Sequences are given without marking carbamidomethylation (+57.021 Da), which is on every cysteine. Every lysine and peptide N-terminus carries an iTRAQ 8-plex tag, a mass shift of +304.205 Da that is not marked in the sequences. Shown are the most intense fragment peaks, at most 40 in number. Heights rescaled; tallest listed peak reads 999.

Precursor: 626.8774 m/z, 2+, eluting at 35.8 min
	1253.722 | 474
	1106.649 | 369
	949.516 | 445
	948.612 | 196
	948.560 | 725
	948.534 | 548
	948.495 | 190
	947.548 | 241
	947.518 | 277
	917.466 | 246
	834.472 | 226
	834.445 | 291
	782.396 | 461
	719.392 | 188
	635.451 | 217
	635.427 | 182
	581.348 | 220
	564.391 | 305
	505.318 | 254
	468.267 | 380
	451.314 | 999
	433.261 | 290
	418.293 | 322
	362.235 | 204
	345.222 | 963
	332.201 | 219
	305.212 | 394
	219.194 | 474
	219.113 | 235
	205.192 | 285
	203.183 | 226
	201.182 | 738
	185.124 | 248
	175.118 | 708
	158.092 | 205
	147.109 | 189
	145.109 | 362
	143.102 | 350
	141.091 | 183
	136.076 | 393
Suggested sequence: YIVIDGLR, fairly high
Theoretical neutral mass: 1251.7494 Da | Precursor error: -7.3 ppm | Matched intensity: 23% | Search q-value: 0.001 | Observed mass: 1251.740 Da | Residues the ladder does not order: I2-D5, G6-L7
Annotation: 136.076 [imm(Y)], 158.092 [y1-NH3], 175.118 [y1], 305.212 [whole tag], 345.222 [y3], 468.267 [b1], 947.548 [b6-H2O]

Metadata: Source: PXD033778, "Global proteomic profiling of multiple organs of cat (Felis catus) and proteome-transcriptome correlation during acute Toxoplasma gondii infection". Organism: Felis catus. Digestion was done with trypsin. Instrument | TripleTOF 5600.